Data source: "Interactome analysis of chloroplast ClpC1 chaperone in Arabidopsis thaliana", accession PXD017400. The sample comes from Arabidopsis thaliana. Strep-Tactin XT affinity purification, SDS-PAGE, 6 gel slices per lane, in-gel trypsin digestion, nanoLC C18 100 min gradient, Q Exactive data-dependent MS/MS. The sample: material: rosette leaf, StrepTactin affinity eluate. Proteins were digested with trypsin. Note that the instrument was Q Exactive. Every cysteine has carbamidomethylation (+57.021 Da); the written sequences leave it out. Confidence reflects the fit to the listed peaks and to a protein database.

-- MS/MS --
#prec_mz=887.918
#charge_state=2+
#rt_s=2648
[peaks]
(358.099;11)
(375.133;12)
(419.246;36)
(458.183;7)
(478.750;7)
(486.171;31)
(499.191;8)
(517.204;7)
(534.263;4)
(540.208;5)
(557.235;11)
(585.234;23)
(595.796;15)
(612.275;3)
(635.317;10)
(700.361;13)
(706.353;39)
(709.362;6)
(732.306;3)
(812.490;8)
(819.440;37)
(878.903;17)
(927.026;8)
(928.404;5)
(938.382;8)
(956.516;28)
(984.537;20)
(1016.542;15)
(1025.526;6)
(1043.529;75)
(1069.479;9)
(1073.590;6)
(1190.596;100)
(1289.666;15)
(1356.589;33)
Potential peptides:
- (-17.03)-QMDQVFSHLATDFPR	confident, 99%
Modified residues: cyclisation to pyroglutamate on the N-terminus | Calculated monoisotopic mass: 1773.8145 Da | Bond coverage: 10 of 14 | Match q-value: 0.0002 | Residues the ladder does not order: Q1-D3, F13-R15
Marked peaks: 1190.596 y10+; 1043.529 y9+; 706.353 y6+; 819.440 y7+; 419.246 y3+; 1356.589 b12+; 486.171 b4+; 585.234 b5+; 878.903 precursor-H2O++; 1289.666 y11+; 595.796 y10++; 700.361 y12-H2O++; 375.133 internal MDQ; 557.235 a5+; 635.317 y5+; 1069.479 b9+; 938.382 b8-H2O+; 478.750 y8++; 709.362 y12++; 1025.526 y9-H2O+; 534.263 y4+; 732.306 b6+; 612.275 b11-H2O++